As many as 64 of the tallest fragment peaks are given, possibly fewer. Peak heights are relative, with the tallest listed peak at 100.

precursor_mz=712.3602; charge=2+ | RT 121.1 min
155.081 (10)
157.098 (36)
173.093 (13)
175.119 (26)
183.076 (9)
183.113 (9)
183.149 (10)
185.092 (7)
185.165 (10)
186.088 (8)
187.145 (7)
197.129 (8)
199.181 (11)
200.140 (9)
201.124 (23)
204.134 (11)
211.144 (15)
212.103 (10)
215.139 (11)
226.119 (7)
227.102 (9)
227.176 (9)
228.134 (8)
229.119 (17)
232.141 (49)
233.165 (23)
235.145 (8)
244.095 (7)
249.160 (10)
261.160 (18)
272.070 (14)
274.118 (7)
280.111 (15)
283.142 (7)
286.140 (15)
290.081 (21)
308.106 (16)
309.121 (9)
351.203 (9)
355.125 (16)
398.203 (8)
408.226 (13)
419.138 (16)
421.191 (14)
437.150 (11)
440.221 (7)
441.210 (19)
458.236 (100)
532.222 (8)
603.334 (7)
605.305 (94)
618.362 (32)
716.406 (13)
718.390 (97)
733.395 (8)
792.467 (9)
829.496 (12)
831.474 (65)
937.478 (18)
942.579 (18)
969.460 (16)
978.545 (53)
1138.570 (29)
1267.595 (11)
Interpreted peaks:
175.119	y1
232.141	y2
458.236	y4
605.305	y5
718.390	y6
831.474	y7
978.545	y8
441.210	y4-NH3
199.181	int(IL-CO)
201.124	int(VE-CO)
227.102	int(PE)
227.176	int(IL)
229.119	int(VE)
233.165	int(FI-CO)
261.160	int(FI)
Peptide matches:
#1 NVECFILFPEGR, probability 0.99
Mods: none | Molecular formula: C65H98N16O18S | Theoretical neutral mass: 1422.6966 Da | Error: +6.5 ppm | Share of listed intensity explained: 50% | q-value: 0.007 | Order not shown by the fragments: N1-C4, P9-E10

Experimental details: Proteins were proteolysed with trypsin. The measurements were made on Q Exactive.